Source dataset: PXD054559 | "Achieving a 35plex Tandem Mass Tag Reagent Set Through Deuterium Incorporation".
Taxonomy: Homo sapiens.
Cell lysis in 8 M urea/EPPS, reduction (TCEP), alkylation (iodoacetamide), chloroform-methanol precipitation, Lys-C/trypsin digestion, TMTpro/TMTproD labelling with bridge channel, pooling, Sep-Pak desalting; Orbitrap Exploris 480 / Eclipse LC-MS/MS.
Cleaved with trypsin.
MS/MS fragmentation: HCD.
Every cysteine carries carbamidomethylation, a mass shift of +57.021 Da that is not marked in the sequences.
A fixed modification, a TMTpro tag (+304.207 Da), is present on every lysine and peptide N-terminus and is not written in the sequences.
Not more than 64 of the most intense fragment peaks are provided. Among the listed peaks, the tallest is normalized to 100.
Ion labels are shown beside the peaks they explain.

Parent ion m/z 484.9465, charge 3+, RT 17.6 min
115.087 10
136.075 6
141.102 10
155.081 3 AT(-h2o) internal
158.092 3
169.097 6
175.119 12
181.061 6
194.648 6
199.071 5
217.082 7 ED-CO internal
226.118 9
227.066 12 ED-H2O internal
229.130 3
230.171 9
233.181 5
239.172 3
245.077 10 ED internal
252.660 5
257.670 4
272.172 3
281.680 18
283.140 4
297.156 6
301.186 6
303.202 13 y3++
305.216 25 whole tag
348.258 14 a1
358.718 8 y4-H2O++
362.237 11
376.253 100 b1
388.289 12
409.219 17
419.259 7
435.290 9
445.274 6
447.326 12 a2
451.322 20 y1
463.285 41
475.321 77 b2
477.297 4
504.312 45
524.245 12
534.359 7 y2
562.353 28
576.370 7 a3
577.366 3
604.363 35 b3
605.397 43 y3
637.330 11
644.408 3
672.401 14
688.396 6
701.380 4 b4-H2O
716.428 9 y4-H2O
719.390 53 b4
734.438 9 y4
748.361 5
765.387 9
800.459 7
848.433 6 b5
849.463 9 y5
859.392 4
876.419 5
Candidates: {"AVEDEAT(-h2o)K": "90%"}
Mods: dehydration on T7 | Molecular formula: C51[13C]14H107N11[15N]4O21 | Theoretical neutral mass: 1451.8117 Da | Precursor error: +4.1 ppm | Cleavages seen: 7 of 7 | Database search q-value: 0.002 | Species: Homo sapiens | Precursor neutral mass: 1451.818 Da